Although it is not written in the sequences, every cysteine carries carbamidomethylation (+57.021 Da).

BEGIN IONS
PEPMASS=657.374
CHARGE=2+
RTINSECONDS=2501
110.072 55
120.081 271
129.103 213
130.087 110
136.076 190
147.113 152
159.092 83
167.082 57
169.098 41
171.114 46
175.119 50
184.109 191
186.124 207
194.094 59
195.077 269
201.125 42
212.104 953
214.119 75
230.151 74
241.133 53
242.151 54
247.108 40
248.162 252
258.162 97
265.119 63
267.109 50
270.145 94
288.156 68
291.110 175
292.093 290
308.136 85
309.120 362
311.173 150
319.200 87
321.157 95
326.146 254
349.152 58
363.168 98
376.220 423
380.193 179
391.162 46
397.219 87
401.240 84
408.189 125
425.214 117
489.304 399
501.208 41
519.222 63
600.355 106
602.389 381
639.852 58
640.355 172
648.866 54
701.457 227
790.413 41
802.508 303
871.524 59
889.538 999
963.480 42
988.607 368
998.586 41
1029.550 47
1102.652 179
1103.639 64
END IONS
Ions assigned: y1 +K = 147.113 | y2 +T = 248.162 | y3 +A = 319.200 | y4 +G = 376.220 | y5 +L = 489.304 | y6 +I = 602.389 | y7 +V = 701.457 | y8 +T = 802.508 | y9 +S = 889.538 | y10 +V = 988.607 | y11 +N = 1102.652 | y12 2+ +P = 600.355 | b2 +NP = 212.104 | b3 +N = 326.146 | b4 +V = 425.214 | y1-H2O = 129.103 | y1-NH3 = 130.087 | y2-H2O = 230.151 | y9-H2O = 871.524 | b2-H2O = 194.094 | b2-NH3 = 195.077 | b3-H2O = 308.136 | b3-NH3 = 309.120 | b4-NH3 = 408.189 | a2 = 184.109 | a4 = 397.219 | precursor-NH3 2+ = 648.866 | internal LG = 171.114 | internal NV-CO = 186.124 | internal TV = 201.125 | internal NV = 214.119 | internal LGA = 242.151 | internal VST-H2O = 270.145 | internal VST = 288.156 | internal PNV = 311.173 | internal STVI = 401.240
Peptide: NPNVSTVILGATK
Confidence: 99%
Theoretical neutral mass: 1312.7351 Da
Share of listed intensity explained: 75%
Cleavages seen: 12 of 12
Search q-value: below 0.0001
Protein match: NADP-dependent oxidoreductase domain-containing protein (FUG_LOCUS144991, A0A2H3GDA2)
Position in protein: 294-306
Species: Gibberella zeae
Observed mass: 1312.733 Da
Residues whose order the peaks leave open: none

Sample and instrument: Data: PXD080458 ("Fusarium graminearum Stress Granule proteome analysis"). The biological source of the sample is Fusarium graminearum. Sample conditions: extract: stress granule-enriched fraction. Proteins were proteolysed with trypsin. What were the spectra measured on? Q Exactive.